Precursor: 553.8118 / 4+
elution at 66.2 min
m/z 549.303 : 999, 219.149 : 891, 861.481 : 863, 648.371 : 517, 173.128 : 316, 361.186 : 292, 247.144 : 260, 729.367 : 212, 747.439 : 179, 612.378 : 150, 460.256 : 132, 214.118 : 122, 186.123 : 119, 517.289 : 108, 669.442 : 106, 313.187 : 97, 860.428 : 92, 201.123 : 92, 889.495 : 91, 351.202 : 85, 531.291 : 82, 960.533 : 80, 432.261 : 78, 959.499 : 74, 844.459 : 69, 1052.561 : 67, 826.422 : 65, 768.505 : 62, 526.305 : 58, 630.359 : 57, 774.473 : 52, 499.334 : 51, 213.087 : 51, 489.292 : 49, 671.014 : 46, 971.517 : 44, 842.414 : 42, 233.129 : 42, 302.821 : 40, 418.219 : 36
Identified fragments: no assignments
Rank 1: none found
Some peaks fit a peptide that may have been co-isolated: FVNVVPTFGK (2+), giving 247.144 = b2; 351.202 = y3; 361.186 = b3; 460.256 = b4; 549.303 = y5; 648.371 = y6; 747.439 = y7; 861.481 = y8

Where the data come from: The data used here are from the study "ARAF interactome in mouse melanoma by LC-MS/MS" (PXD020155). Species: Mus musculus. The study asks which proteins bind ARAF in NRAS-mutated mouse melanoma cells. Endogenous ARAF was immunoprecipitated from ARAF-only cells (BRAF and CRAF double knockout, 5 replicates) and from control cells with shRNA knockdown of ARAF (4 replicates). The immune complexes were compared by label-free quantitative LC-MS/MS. NP40 lysis; anti-ARAF immunoprecipitation with protein-A magnetic beads; on-bead trypsin/LysC digestion; C18 StageTip desalting; nanoLC on a 50 cm C18 column; Q Exactive HF-X, data-dependent top-20 HCD, label-free. Conditions of this sample: strain: NRAS-mutated mouse melanoma cells; material: cultured melanoma cells; medium: HAM F-12 with 10% fetal bovine serum; extract: anti-ARAF immunoprecipitation, on-bead tryptic digest. The proteins were cleaved with trypsin. Instrument: Q Exactive HF-X (fragmentation by HCD).